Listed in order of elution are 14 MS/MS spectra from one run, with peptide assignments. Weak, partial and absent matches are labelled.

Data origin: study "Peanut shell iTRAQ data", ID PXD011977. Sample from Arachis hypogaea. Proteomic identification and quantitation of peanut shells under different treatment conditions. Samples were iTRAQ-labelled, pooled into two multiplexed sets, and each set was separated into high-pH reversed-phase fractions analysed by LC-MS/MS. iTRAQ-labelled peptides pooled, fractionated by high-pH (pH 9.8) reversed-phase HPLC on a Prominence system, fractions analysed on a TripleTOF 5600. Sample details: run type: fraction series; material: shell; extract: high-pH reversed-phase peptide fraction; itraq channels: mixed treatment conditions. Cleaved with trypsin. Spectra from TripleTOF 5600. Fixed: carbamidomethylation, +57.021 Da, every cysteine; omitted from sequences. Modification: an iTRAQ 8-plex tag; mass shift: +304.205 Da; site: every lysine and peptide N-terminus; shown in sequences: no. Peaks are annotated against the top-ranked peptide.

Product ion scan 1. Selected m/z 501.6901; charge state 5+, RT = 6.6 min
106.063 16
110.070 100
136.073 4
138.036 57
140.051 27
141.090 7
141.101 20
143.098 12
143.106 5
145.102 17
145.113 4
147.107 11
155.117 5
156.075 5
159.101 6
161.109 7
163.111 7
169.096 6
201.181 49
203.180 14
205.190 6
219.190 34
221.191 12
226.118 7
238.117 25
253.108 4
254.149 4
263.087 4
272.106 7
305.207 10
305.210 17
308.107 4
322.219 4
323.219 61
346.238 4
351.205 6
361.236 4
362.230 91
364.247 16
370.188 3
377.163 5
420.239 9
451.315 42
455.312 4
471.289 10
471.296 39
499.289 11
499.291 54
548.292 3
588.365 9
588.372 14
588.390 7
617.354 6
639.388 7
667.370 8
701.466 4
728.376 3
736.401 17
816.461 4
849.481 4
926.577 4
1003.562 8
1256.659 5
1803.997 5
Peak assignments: no ion series assigned
Possible identities: not identified

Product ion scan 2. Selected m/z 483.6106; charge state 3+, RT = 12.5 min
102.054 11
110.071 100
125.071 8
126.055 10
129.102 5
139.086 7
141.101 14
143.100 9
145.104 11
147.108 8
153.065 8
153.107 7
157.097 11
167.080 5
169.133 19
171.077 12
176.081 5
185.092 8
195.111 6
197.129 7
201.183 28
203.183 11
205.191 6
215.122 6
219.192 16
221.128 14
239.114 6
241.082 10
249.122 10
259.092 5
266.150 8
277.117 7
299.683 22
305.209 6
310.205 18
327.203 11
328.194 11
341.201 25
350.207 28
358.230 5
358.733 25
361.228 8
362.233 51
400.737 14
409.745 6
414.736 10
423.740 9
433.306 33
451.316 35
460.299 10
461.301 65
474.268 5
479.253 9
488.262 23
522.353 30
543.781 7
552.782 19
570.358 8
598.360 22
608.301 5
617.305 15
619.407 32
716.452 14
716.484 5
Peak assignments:
| m/z | ion |
|---|---|
| 362.233 | b1 |
| 451.316 | y1 |
| 350.207 | y3++ |
| 341.201 | y3-H2O++ |
| 299.683 | y2++ |
| 598.360 | y2 |
Possible identities:
  GRGSSTM(ox)K with an M+1 precursor, 90%

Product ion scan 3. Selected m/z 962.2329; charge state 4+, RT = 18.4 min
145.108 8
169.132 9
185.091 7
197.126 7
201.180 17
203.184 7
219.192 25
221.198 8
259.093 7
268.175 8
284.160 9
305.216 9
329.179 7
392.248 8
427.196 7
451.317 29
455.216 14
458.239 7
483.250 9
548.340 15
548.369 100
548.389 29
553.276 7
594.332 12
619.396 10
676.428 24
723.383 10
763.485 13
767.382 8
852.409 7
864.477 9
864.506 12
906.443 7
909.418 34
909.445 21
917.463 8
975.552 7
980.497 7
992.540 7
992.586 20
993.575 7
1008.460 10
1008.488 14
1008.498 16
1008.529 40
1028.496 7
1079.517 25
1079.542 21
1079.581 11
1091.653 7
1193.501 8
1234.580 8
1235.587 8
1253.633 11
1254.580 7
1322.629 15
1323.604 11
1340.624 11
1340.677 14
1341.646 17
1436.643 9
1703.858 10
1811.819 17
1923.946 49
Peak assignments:
| m/z | ion |
|---|---|
| 548.369 | y2 |
| 909.418 | b6 |
| 451.317 | y1 |
| 676.428 | y4 |
| 1079.542 | b8 |
| 992.586 | y7 |
| 1008.498 | b7 |
| 1322.629 | b11-H2O |
| 1340.677 | y25++ |
| 864.506 | y6 |
| 594.332 | b3 |
| 1253.633 | y23++ |
| 1340.624 | b11 |
| 1703.858 | y15-NH3 |
| 619.396 | y3 |
| 284.160 | internal SPV |
| 305.216 | intact tag |
| 1235.587 | b10-H2O |
| 392.248 | b1 |
| 852.409 | b5 |
| 185.091 | internal SP |
| 1091.653 | y8 |
| 980.497 | a7 |
| 975.552 | y7-NH3 |
| 259.093 | internal EE |
Possible identities:
  SMAEEGVASSSPVASQ(deam)SSQGAN(deam)GLSEVQTSGAPK, 25%
  SMAEEGVASSSPVASQSSQ(deam)GAN(deam)GLSEVQTSGAPK, 25%
  SMAEEGVASSSPVASQ(deam)SSQGANGLSEVQTSGAPK with an M+1 precursor, 15%
  SMAEEGVASSSPVASQSSQ(deam)GANGLSEVQTSGAPK with an M+1 precursor, 15%

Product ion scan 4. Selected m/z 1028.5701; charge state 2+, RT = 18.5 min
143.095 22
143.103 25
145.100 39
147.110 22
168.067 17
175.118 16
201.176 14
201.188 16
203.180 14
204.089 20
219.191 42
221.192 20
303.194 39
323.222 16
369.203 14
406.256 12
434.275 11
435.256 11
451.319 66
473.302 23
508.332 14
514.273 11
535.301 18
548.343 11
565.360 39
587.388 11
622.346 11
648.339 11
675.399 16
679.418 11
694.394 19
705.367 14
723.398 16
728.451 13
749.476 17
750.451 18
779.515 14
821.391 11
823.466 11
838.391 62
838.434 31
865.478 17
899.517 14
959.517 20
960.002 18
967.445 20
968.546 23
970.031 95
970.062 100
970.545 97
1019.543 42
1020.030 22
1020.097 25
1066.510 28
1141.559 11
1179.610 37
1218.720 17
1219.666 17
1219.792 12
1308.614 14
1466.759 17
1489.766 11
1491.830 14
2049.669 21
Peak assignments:
| m/z | ion |
|---|---|
| 451.319 | y1 |
| 838.391 | b5 |
| 1019.543 | prec-H2O++ |
| 565.360 | y2 |
| 1179.610 | b8 |
| 1066.510 | b7 |
| 967.445 | b6 |
| 535.301 | b2 |
| 749.476 | y4 |
| 1218.720 | y8 |
| 705.367 | b4-H2O |
| 406.256 | b1 |
| 548.343 | y2-NH3 |
| 622.346 | b3 |
| 821.391 | b5-NH3 |
Possible identities:
  TESTN(deam)EVLQAINK, 99%

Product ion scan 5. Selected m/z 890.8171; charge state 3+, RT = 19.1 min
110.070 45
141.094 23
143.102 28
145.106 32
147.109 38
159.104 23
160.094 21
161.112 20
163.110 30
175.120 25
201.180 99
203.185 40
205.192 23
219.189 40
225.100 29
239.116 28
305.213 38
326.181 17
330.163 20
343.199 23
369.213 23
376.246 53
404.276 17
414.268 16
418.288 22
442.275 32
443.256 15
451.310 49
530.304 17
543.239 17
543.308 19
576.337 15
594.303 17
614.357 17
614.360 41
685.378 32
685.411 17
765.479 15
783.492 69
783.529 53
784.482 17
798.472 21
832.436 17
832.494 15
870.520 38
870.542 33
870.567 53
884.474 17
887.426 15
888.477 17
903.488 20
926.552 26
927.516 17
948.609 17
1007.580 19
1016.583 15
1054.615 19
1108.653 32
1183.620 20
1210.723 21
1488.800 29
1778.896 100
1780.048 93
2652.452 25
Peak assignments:
| m/z | ion |
|---|---|
| 110.070 | Imm-H |
| 305.213 | intact tag |
| 870.542 | y8 |
| 442.275 | b1 |
| 1108.653 | y10 |
| 926.552 | b6 |
| 175.120 | y1 |
| 343.199 | b4++ |
| 798.472 | b5 |
| 1007.580 | y9 |
| 1054.615 | b7 |
| 614.357 | b3 |
| 884.474 | prec-H2O+++ |
Possible identities:
  HTAAIQQQYDTTHSPLAITLR with an M+1 precursor, 95%

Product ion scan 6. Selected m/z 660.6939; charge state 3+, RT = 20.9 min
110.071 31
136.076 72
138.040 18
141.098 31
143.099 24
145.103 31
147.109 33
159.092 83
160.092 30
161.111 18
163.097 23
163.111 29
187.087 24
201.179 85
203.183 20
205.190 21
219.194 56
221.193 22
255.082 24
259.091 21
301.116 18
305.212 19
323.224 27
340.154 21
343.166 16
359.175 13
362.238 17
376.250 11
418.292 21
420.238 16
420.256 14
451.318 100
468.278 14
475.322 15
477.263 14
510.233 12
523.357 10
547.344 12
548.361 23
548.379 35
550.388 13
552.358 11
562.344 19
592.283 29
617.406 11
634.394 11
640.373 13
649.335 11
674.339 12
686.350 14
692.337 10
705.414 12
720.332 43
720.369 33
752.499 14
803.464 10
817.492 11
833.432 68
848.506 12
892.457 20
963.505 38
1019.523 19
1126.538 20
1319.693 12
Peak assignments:
| m/z | ion |
|---|---|
| 451.318 | y1 |
| 159.092 | Imm-W |
| 833.432 | b6 |
| 548.379 | y2 |
| 592.283 | b3 |
| 305.212 | intact tag |
| 1019.523 | b7 |
| 301.116 | internal NN(deam)A |
| 420.238 | b1 |
| 477.263 | b2 |
Possible identities:
  DGN(deam)GALWLNN(deam)APK, 50%
  DGN(deam)GALWLN(deam)NAPK, 40%
  DGN(deam)GALWLNNAPK with an M+1 precursor, 5%

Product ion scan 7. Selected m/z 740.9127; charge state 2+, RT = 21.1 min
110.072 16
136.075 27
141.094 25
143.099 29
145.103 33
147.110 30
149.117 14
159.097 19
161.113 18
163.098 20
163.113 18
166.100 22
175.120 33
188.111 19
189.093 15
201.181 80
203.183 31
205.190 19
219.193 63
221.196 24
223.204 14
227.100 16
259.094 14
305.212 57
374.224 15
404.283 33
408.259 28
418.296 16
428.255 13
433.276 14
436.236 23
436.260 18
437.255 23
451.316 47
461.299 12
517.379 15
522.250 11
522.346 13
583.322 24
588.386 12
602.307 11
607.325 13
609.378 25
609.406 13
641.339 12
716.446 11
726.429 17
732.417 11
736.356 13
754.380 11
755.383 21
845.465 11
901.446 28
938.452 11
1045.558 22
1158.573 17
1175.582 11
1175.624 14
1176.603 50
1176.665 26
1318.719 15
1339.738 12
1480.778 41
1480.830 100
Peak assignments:
| m/z | ion |
|---|---|
| 305.212 | intact tag |
| 451.316 | y1 |
| 408.259 | a1 |
| 901.446 | b5 |
| 583.322 | b2 |
| 1045.558 | y6 |
| 436.260 | b1 |
| 754.380 | b4 |
Possible identities:
  MFGNFQ(deam)K, 60%
  MFGNFQK with an M+1 precursor, 5%
Deamidation and a 13C precursor both add about 1 Da.

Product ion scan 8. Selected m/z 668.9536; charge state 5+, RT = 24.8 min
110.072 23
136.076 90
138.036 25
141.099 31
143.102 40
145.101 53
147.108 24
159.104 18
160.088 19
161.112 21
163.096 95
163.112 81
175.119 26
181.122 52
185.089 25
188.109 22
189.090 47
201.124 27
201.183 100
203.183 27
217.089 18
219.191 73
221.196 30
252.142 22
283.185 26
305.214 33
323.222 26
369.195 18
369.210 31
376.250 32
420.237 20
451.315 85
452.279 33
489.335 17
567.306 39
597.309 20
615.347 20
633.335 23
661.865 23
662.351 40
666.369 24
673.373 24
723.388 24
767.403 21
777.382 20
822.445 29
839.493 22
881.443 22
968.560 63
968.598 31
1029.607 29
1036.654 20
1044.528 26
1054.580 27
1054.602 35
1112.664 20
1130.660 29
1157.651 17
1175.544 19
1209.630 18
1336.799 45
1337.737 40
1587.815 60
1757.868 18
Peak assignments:
| m/z | ion |
|---|---|
| 136.076 | Imm-Y |
| 451.315 | y1 |
| 1587.815 | b8 |
| 1029.607 | b3 |
| 661.865 | y8++ |
| 615.347 | b5++ |
| 1209.630 | y7 |
Possible identities:
  KYEAEDQDVSMLLSEQEREK with an M+1 precursor, 60%
  KYEAEDQ(deam)DVSMLLSEQEREK, 5%
Deamidation and a 13C precursor both add about 1 Da.

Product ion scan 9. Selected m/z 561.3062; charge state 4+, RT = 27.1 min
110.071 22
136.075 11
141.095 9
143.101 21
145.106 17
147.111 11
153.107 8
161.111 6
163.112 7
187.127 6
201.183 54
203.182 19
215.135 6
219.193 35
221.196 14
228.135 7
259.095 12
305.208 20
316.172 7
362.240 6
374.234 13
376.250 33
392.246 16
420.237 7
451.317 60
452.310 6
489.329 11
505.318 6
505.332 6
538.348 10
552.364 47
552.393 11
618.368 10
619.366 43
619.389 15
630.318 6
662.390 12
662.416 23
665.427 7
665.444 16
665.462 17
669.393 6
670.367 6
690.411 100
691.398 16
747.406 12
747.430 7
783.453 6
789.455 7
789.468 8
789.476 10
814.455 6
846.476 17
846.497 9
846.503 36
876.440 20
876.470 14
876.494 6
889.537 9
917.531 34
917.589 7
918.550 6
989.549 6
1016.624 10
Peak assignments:
| m/z | ion |
|---|---|
| 451.317 | y1 |
| 110.071 | Imm-H |
| 747.406 | prec+++ |
| 538.348 | y2 |
| 814.455 | b5 |
| 362.240 | b1 |
| 669.393 | y3 |
Possible identities:
  GMHLAPTFEVPSMSK with an M+2 precursor, 35%

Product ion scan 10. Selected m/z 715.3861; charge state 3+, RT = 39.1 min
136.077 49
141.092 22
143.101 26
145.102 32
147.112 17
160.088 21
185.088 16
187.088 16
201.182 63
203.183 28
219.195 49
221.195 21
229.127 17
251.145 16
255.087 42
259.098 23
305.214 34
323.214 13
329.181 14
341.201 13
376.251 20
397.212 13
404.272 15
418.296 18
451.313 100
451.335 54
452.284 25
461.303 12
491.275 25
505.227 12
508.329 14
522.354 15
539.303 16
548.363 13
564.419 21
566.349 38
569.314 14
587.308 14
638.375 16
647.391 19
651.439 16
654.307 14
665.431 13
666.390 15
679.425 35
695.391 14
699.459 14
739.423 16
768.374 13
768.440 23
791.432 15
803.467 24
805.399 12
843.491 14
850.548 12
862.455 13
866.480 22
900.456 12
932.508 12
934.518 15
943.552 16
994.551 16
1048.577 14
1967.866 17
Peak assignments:
| m/z | ion |
|---|---|
| 451.313 | y1 |
| 136.077 | Imm-Y |
| 566.349 | y2 |
| 679.425 | y3 |
| 452.284 | b1 |
| 539.303 | b2 |
| 638.375 | b3 |
| 739.423 | b4 |
| 329.181 | internal ISQ |
Possible identities:
  FSVTM(ox)SISQYIDK with an M+1 precursor, 55%
  FSVTM(ox)SISQ(deam)YIDK, 40%
Deamidation and a 13C precursor both add about 1 Da.

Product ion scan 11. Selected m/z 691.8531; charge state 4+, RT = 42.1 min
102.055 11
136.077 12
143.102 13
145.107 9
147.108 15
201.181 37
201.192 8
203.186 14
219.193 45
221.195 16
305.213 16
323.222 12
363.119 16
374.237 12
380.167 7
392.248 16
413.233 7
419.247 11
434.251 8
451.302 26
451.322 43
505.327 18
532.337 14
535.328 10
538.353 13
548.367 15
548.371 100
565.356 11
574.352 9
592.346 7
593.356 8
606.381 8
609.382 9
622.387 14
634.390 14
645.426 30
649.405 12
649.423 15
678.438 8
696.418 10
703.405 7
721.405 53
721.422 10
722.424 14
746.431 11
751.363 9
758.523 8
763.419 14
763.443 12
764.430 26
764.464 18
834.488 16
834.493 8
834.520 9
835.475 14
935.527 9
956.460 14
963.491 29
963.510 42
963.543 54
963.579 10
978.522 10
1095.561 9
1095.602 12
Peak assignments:
| m/z | ion |
|---|---|
| 548.371 | y2 |
| 963.543 | b6 |
| 721.405 | b4 |
| 451.322 | y1 |
| 505.327 | b2 |
| 834.488 | b5 |
| 392.248 | b1 |
| 305.213 | intact tag |
| 649.423 | y3 |
| 956.460 | y14-H2O++ |
| 746.431 | y4-H2O |
| 102.055 | Imm-E |
| 574.352 | b3-H2O |
| 380.167 | internal MFT |
| 703.405 | b4-H2O |
Possible identities:
  SLSELEMFTEDGENIDTPK with an M+1 precursor, 80%
  SLSELEMFTEDGEN(deam)IDTPK, 10%
Deamidation and a 13C precursor both add about 1 Da.

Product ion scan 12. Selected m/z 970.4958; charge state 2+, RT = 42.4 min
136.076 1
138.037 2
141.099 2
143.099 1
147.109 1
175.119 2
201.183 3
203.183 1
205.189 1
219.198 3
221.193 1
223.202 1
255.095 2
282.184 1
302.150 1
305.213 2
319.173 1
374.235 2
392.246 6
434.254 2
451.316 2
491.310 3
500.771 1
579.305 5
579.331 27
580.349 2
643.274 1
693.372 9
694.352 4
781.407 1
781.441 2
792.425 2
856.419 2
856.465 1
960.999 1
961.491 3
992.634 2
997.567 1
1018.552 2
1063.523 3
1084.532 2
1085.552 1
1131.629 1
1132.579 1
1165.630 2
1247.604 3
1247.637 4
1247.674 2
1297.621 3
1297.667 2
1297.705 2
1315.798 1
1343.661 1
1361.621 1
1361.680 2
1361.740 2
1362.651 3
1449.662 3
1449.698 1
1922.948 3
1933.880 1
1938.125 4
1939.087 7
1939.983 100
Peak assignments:
| m/z | ion |
|---|---|
| 579.331 | y5 |
| 693.372 | b4 |
| 392.246 | b1 |
| 694.352 | y6 |
| 961.491 | prec-H2O++ |
| 491.310 | b2 |
| 1247.604 | y10 |
| 1362.651 | y11 |
| 1449.662 | y12 |
| 175.119 | y1 |
| 305.213 | intact tag |
| 856.419 | b5 |
| 1361.680 | b9 |
| 1084.532 | y9 |
| 319.173 | y3 |
| 136.076 | Imm-Y |
| 1343.661 | b9-H2O |
| 302.150 | y3-NH3 |
| 1132.579 | b7 |
Possible identities:
  SVSDYLYNN(deam)FLSGR, 99%

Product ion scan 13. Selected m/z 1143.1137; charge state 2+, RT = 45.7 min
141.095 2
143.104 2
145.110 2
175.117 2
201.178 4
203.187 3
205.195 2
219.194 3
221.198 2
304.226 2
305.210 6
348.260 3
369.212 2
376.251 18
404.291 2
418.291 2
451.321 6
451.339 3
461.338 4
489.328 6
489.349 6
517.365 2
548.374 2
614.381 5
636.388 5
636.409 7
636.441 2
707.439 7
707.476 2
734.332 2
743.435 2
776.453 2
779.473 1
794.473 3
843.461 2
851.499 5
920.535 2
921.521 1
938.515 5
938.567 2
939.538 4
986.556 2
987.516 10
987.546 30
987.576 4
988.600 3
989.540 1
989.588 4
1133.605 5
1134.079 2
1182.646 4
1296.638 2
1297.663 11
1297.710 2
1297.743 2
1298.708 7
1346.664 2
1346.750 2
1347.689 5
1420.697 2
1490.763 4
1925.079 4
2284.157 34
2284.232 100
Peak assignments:
| m/z | ion |
|---|---|
| 987.546 | y5 |
| 376.251 | b1 |
| 1297.663 | b10 |
| 636.409 | b3 |
| 707.439 | b4 |
| 451.321 | y1 |
| 489.328 | b2 |
| 1133.605 | prec-H2O++ |
| 614.381 | y2 |
| 851.499 | b6 |
| 938.515 | b7 |
| 461.338 | a2 |
| 1490.763 | y10 |
| 1182.646 | b9 |
| 348.260 | a1 |
| 794.473 | b5 |
| 1134.079 | prec-NH3++ |
| 743.435 | y3 |
| 776.453 | b5-H2O |
Possible identities:
  AIFASGSPFDPFEYK with an M+1 precursor, 99%

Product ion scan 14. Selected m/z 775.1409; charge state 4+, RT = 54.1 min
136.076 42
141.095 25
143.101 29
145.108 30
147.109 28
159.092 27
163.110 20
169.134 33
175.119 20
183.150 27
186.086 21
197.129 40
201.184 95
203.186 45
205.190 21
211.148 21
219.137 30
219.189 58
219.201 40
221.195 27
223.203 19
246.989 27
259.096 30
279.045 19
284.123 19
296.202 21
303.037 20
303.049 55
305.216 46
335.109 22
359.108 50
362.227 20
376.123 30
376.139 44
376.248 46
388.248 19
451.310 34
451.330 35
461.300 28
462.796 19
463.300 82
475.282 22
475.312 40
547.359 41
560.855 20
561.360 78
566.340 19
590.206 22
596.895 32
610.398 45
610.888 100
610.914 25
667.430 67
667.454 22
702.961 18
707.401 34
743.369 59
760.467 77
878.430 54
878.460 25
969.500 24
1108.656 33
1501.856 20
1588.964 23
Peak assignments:
| m/z | ion |
|---|---|
| 743.369 | y6 |
| 878.430 | b6 |
| 136.076 | Imm-Y |
| 547.359 | a3 |
| 461.300 | b2 |
| 159.092 | Imm-W |
| 362.227 | b1 |
| 175.119 | y1 |
Possible identities:
  GVNMGDLACLPISSGWYDLPVEENR with an M+1 precursor, 50%